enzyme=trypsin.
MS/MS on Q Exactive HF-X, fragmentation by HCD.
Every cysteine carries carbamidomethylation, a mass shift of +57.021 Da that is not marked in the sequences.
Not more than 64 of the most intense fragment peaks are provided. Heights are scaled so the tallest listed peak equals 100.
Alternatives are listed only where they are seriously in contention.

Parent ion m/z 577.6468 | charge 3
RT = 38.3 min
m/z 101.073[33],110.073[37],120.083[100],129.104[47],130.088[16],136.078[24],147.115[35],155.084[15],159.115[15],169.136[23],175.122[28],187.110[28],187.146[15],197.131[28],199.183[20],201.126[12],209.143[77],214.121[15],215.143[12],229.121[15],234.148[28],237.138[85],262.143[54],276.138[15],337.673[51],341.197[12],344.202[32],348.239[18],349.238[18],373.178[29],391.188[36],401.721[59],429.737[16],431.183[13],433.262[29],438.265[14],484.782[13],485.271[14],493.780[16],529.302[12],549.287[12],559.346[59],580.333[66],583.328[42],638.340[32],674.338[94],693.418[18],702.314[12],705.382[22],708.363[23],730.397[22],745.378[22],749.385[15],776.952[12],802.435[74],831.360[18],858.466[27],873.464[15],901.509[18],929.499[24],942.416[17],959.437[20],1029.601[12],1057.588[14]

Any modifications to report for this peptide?
No, none to report.

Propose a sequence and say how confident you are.
TRPVEFQAPGVMDRK
Estimated probability: 0.99

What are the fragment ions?
120.08 (immonium F) | 802.44 (y(7)) | 401.72 (y(7)++) | 129.10 (y(1)-H2O) | 583.33 (b(5)) | 147.12 (y(1)) | 101.07 (immonium Q) | 858.47 (b(7)) | 929.50 (b(8)) | 730.40 (b(6)) | 705.38 (y(6)) | 130.09 (y(1)-NH3) | 429.74 (b(7)++) | 873.46 (y(8)) | 549.29 (y(4))